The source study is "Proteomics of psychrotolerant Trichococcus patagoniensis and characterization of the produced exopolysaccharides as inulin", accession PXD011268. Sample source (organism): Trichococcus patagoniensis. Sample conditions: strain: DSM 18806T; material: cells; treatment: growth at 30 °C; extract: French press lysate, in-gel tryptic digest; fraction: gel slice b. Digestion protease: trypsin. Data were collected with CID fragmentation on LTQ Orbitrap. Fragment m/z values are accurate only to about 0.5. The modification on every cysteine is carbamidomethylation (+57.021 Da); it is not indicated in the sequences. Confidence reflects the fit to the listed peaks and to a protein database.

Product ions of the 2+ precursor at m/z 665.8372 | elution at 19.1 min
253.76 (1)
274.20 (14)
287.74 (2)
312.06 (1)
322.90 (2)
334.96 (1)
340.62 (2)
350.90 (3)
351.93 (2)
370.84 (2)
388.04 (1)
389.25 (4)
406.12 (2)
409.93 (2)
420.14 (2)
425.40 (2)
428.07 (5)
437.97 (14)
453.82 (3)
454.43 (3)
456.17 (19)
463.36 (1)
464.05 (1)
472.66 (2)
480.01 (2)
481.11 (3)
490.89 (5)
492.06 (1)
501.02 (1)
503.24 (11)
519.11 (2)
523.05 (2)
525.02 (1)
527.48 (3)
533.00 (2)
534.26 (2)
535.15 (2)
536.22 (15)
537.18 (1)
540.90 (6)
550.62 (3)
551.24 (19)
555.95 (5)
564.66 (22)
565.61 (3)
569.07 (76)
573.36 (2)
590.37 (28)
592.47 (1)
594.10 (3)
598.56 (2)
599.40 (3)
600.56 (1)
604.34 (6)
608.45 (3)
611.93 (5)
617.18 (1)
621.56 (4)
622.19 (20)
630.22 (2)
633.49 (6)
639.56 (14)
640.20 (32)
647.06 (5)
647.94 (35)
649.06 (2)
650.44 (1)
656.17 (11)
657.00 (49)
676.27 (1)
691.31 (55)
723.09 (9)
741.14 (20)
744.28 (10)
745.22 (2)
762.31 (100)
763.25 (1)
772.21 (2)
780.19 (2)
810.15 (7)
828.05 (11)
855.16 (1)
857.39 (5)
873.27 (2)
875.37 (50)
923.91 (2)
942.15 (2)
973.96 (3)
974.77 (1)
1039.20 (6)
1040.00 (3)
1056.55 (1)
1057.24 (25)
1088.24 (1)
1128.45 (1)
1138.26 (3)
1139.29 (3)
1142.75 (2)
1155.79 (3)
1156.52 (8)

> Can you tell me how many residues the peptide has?
13 amino acid residues.

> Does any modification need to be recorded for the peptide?
No, nothing to report.

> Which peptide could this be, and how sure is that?
#1 DSGPVLATSNDVR, probability 99%

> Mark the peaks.
y2 +VR: 274.20
y3 +D: 389.25
y4 +N: 503.24
y5 +S: 590.37
y6 +T: 691.31
y7 +A: 762.31
y8 +L: 875.37
y10²⁺ +PV: 536.22
y11²⁺ +G: 564.66
y12²⁺ +S: 608.45
b5: 456.17
b6 +L: 569.07
b7 +A: 640.20
b8 +T: 741.14
b11 +SND: 1057.24
b12 +V: 1156.52
y7-H2O: 744.28
y8-H2O: 857.39
b6-H2O: 551.24
b7-H2O: 622.19
a5: 428.07
b5-H2O or y8²⁺: 437.97
precursor-H2O²⁺: 657.00
y7-H2O M+1: 745.22
y7 M+1: 763.25

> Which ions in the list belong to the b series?
b5, b6, b7, b8, b11 and b12.

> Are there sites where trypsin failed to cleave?
Count: 0.